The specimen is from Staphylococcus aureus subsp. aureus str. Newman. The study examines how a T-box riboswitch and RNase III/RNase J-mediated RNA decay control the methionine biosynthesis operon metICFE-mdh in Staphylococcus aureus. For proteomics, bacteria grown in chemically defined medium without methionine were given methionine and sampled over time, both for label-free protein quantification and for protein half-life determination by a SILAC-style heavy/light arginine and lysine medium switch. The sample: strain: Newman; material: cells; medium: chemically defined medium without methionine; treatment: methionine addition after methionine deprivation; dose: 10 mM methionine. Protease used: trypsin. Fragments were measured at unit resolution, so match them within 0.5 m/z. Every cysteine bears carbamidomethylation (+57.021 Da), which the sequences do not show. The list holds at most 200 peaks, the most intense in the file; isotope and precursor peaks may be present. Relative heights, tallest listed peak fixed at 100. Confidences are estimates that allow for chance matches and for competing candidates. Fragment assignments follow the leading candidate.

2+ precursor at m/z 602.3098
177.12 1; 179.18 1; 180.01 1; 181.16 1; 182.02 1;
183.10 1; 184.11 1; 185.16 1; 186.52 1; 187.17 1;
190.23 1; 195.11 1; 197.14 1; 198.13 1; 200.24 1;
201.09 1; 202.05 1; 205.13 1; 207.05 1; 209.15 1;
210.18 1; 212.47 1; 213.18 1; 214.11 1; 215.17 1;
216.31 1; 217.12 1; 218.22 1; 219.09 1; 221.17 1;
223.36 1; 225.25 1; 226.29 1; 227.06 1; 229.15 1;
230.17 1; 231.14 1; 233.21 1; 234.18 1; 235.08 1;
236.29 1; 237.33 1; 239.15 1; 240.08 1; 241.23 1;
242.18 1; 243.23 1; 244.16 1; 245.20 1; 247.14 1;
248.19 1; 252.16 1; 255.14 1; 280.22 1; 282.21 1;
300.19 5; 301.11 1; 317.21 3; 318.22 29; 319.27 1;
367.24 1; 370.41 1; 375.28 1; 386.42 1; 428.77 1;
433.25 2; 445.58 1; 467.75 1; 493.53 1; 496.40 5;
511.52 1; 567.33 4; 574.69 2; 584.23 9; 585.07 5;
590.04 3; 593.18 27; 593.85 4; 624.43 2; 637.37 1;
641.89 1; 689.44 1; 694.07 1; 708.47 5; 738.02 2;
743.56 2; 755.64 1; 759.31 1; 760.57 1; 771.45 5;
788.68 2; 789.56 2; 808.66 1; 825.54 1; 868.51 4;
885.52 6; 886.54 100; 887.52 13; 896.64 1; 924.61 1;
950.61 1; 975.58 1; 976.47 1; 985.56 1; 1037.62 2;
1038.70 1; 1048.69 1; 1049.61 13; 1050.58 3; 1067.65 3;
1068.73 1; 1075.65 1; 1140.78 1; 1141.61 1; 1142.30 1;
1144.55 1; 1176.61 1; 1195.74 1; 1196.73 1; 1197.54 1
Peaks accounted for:
y2: 318.22
y3: 433.25
y6: 708.47
b4: 496.40
b5: 567.33
b6: 624.43
b7: 771.45
b8: 886.54
b9: 1049.61
y2-H2O: 300.19
b8-H2O: 868.51
a7: 743.56
parent-H2O++: 593.18
b8 13C: 887.52
b9 13C: 1050.58
First choice: R[Label:13C(6)15N(4)]ISEAGFDYK[Label:13C(6)15N(2)]
Confidence: very high
Alternative assignments: nothing close
Modifications: a heavy SILAC label on R1 and a heavy SILAC label on K10; Formula: C41[13C]12H80N8[15N]6O17; Error: -0.0 ppm; Bonds covered: 6 of 9; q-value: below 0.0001; Organism: Staphylococcus aureus